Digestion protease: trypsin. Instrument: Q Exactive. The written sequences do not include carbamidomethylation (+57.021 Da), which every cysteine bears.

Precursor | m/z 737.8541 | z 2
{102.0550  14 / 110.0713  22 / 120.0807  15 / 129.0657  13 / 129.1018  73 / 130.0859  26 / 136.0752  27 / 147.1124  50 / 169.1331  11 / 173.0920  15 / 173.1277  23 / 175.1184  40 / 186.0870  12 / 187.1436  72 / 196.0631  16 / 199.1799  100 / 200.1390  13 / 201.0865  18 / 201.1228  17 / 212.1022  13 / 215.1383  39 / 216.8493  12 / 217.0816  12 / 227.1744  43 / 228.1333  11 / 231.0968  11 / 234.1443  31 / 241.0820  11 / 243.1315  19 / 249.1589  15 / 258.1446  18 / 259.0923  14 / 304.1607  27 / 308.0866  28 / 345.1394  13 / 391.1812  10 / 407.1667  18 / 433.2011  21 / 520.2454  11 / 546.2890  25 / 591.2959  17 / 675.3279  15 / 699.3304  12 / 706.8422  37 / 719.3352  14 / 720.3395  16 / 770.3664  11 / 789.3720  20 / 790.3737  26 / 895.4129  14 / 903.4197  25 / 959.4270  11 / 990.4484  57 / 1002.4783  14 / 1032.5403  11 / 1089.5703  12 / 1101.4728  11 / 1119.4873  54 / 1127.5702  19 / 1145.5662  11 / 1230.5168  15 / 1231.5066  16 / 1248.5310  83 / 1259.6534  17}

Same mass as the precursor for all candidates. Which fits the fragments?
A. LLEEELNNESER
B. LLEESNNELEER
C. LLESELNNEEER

Candidate B.

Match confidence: near certain
Fragment matches: y1 = 175.1184; y2 = 304.1607; y3 = 433.2011; y4 = 546.2890; y5 = 675.3279; y6 = 789.3720; y7 = 903.4197; y8 = 990.4484; y9 = 1119.4873; y10 = 1248.5310; b2 = 227.1744; y9-H2O = 1101.4728; y10-H2O = 1230.5168; y10-NH3 = 1231.5066; a2 = 199.1799; imm(E) = 102.0550